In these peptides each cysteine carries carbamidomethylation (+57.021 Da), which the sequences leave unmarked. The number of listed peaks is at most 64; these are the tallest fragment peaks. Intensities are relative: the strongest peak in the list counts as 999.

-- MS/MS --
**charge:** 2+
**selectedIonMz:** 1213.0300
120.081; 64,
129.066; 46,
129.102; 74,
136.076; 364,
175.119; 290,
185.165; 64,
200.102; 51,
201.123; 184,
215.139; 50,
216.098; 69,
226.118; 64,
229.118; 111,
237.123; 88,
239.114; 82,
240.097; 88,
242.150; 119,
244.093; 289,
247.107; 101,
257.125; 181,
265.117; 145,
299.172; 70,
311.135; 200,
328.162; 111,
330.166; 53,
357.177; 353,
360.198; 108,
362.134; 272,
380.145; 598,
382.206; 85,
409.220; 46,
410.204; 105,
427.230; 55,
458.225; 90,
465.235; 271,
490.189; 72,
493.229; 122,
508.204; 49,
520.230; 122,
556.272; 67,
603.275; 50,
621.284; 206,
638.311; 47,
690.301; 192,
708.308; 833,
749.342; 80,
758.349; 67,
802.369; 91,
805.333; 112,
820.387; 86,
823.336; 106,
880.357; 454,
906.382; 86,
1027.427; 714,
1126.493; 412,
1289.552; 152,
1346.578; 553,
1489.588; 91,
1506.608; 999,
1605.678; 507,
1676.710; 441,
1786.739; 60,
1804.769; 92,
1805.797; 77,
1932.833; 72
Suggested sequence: YTDIQQAVCGYVFGDSTCGQR
Probability correct: 99%
PTMs: only the fixed ones
Calculated mass: 2424.0474 Da
Share of listed intensity explained: 85%
Cleavages seen: 18 of 20
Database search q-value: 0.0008
Measured neutral mass: 2424.045 Da
Stretches of unproven order: Y1-T2, G19-Q20
Assignments:
mz,ion
175.119,y1
360.198,y3
520.230,y4
708.308,y6
823.336,y7
880.357,y8
1027.427,y9
1126.493,y10
1289.552,y11
1346.578,y12
1506.608,y13
1605.678,y14
1676.710,y15
1932.833,y17
265.117,b2
380.145,b3
493.229,b4
621.284,b5
749.342,b6
820.387,b7
1804.769,b16
690.301,y6-H2O
1489.588,y13-NH3
247.107,b2-H2O
362.134,b3-H2O
603.275,b5-H2O
802.369,b7-H2O
237.123,a2
465.235,a4
200.102,QA internal
201.123,DI-CO internal
229.118,DI internal
242.150,IQ internal
257.125,QQ internal
299.172,QAV internal
328.162,QQA internal
330.166,TDI internal
357.177,DIQ internal
410.204,YVF internal
427.230,QQAV internal
458.225,TDIQ internal
120.081,immonium F
136.076,immonium Y

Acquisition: The study's record names Spodoptera frugiperda and Trichoplusia ni. Experimental condition: strain: Sf21; material: cells; extract: tryptic peptides, high pH reversed-phase prefractionated; method: MaxQuant Andromeda peak list, HCD FTMS. The proteins had been digested by trypsin. Fragment m/z values are singly charged equivalents where a charge could be assigned, and as recorded otherwise.